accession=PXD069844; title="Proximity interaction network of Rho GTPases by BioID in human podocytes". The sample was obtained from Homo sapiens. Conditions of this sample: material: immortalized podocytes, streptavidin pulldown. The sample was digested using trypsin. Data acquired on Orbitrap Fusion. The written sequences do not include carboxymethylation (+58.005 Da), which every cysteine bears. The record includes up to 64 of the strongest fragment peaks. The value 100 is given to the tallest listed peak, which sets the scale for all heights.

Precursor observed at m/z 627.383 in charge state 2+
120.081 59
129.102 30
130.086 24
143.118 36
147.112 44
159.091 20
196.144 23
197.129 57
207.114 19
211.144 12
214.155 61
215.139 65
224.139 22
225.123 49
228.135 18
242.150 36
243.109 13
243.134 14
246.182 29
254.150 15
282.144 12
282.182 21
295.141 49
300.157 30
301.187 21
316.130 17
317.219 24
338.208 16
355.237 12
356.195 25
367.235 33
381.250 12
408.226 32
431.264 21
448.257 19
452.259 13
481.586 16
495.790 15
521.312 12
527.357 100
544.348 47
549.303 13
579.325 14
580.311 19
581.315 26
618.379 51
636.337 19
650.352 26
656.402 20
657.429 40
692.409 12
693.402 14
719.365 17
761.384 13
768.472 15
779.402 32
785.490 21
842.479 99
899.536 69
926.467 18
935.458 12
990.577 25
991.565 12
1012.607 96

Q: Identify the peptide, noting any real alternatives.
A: QLLNQILNAVK
Estimated probability: 99%

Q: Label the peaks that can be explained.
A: y(1) +K = 147.112 | y(2) +V = 246.182 | y(3) +A = 317.219 | y(4) +N = 431.264 | y(5) +L = 544.348 | y(6) +I = 657.429 | y(7) +Q = 785.490 | y(8) +N = 899.536 | y(9) +L = 1012.607 | b(2) +QL = 242.150 | b(3) +L = 355.237 | y(1)-H2O = 129.102 | y(1)-NH3 = 130.086 | y(7)-NH3 = 768.472 | b(2)-H2O = 224.139 | b(2)-NH3 = 225.123 | b(3)-NH3 = 338.208 | b(4)-NH3 = 452.259 | b(5)-H2O = 579.325 | b(5)-NH3 = 580.311 | b(6)-H2O = 692.409 | b(6)-NH3 = 693.402 | b(9)-H2O = 990.577 | b(9)-NH3 = 991.565 | a(2) = 214.155 | prec-H2O^2 = 618.379 | LN internal = 228.135 | NQ internal = 243.109 | LNQ internal = 356.195
Probably mixed in: ELGIWEPLAVK/2 at m/z 627.86, with b(2) = 243.134 | b(3) = 300.157 | y(5) = 527.357 | y(6) = 656.402 | y(7) = 842.479